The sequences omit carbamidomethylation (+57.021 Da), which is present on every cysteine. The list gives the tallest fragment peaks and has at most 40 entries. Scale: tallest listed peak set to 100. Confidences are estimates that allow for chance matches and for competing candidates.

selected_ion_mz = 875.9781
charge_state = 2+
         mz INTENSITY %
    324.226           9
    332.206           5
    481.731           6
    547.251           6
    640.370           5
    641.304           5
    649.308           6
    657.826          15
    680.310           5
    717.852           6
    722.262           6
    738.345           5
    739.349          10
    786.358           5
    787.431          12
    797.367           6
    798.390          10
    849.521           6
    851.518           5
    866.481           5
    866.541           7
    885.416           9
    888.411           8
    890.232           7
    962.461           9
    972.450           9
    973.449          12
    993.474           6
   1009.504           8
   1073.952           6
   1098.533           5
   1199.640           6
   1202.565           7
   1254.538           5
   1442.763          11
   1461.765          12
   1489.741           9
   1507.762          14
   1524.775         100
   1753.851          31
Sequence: LLPLLQTSFSSVNM(+15.99)GK (good, 90%)
Mods: oxidation on M14
Theoretical neutral mass: 1749.9335 Da
Share of listed intensity explained: 48%
Assignments: y7 at 738.345 | y8 at 885.416 | y9 at 972.450 | y12++ at 657.826 | y14 at 1524.775 | b3 at 324.226 | b8 at 866.541 | y5-NH3 at 547.251 | y10-CH4SO at 1009.504 | y12-NH3++ at 649.308 | y14-NH3 at 1507.762 | b8-NH3 at 849.521 | int PLLQTS at 640.370

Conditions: The sample is from Mus musculus. Recorded for this sample: material: sperm from caudal epididymis; time: 8 weeks old; multiplexed genotypes: Tmem232 knockout and wild type. The sample was digested using trypsin. The instrument used was timsTOF Pro. Note that fragments of known charge are reported as if singly charged.